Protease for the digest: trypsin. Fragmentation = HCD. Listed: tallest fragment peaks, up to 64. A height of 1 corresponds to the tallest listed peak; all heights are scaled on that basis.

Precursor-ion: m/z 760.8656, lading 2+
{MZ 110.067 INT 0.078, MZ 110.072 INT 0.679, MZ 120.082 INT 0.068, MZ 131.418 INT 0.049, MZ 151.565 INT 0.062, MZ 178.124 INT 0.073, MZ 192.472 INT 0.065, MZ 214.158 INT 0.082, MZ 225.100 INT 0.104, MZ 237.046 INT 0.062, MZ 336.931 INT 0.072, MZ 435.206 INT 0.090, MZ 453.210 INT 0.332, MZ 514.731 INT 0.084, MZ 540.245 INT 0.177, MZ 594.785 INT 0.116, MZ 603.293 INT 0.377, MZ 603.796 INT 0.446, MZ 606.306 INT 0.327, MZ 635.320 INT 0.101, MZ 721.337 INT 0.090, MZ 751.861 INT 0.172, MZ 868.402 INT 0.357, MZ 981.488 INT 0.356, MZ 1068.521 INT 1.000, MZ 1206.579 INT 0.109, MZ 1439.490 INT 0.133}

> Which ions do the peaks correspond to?
immonium H (110.072), immonium F (120.082), internal HS (225.100), b(4) (453.210), b(5) (540.245), y(10)-NH3++ (594.785), y(10)++ (603.293), y(10)++ 13C (603.796), y(5) (606.306), b(6)-H2O (635.320), y(6) (721.337), p-H2O++ (751.861), y(7) (868.402), y(8) (981.488), y(9) (1068.521)

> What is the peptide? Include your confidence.
DSIHSLFDAQMTR [99%]

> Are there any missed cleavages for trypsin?
No, none.

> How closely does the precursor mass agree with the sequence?
Compared with the calculated m/z (760.8617), the error amounts to +5.1 ppm.

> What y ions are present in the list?
y5, y6, y7, y8, y9 and y10.

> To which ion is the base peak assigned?
The ion observed at m/z 1068.521 is y(9). It represents the last 9 residues (SLFDAQMTR), charge 1+.